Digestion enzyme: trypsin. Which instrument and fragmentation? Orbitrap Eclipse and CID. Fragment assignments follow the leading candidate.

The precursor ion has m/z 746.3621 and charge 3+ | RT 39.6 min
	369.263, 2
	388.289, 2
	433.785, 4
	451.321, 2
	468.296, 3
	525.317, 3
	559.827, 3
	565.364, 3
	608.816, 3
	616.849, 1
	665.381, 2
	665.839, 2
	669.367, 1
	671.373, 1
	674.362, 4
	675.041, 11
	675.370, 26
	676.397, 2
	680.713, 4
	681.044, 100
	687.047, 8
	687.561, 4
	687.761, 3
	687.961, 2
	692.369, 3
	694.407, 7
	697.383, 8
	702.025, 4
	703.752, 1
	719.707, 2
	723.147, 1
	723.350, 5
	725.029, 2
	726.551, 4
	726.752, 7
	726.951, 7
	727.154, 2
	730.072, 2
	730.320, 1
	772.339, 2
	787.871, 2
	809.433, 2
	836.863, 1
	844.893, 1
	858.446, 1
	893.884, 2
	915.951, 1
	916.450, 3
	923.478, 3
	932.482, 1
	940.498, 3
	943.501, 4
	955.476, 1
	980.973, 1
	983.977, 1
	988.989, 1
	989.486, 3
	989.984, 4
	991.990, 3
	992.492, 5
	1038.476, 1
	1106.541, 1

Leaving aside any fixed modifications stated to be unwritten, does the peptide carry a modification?
Yes, list a TMTpro tag on the N-terminus, a TMTpro tag on K1, phosphorylation on S3, phosphorylation on S5 and a TMTpro tag on K10.

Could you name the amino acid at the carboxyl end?
Lysine, i.e. K.

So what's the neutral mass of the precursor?
Neutral mass: 2236.064 Da; formula: (m/z − 1.00728) × 3.

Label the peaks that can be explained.
694.407 y3+ | 723.350 b7-H3PO4++ | 992.492 y6-H3PO4+ | 433.785 b2++ | 468.296 b3-H3PO4++ | 565.364 y2+ | 923.478 y5+ | 608.816 b5-H3PO4++ | 525.317 b4-H3PO4++ | 451.321 y1+ | 787.871 b8-H3PO4++ | 665.839 b6-H3PO4++ | 772.339 b7++ | 809.433 y4+ | 893.884 b9++ | 676.397 y3-H2O+ | 369.263 b1++ | 836.863 b8++ | 844.893 b9-H3PO4++ | 1106.541 y7-H3PO4+

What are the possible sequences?
(+304.21)-K(+304.21)ES(+79.97)NS(+79.97)NDENK(+304.21) - 99%